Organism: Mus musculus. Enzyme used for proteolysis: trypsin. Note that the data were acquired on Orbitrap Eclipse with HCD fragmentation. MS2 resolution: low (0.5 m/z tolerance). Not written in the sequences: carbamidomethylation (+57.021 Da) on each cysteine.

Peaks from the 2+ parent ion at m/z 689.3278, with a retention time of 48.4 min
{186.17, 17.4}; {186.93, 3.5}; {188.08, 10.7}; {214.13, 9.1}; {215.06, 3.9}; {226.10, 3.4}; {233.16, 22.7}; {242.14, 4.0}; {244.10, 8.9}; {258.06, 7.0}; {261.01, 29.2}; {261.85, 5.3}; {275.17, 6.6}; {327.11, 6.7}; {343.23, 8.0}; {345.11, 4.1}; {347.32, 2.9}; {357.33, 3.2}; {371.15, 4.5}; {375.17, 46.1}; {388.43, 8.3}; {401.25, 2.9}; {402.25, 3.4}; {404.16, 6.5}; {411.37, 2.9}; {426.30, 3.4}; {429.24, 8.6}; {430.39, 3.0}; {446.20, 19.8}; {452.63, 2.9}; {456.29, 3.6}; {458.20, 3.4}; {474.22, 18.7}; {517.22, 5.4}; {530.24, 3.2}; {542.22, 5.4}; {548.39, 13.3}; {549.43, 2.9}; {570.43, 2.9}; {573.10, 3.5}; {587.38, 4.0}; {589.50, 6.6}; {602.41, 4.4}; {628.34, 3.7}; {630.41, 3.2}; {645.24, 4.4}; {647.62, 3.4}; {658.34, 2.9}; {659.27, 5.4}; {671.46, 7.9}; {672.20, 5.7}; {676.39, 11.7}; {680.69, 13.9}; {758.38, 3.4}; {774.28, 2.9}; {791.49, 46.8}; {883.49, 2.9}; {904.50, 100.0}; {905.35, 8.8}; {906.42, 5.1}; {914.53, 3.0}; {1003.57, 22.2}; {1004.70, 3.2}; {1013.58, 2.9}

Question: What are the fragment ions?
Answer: 233.16 [a2]; 244.10 [b2-NH3]; 261.01 [b2]; 275.17 [y2]; 375.17 [b3]; 388.43 [y3]; 446.20 [a4]; 456.29 [b4-H2O]; 474.22 [b4]; 548.39 [y4]; 549.43 [y4 isotope]; 587.38 [b5]; 658.34 [y5-H2O]; 676.39 [y5]; 680.69 [parent-H2O^2+]; 791.49 [y6]; 904.50 [y7]; 905.35 [y7 isotope]; 1003.57 [y8]; 1004.70 [y8 isotope]

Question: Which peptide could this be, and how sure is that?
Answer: MENVIDQCLQK [confident]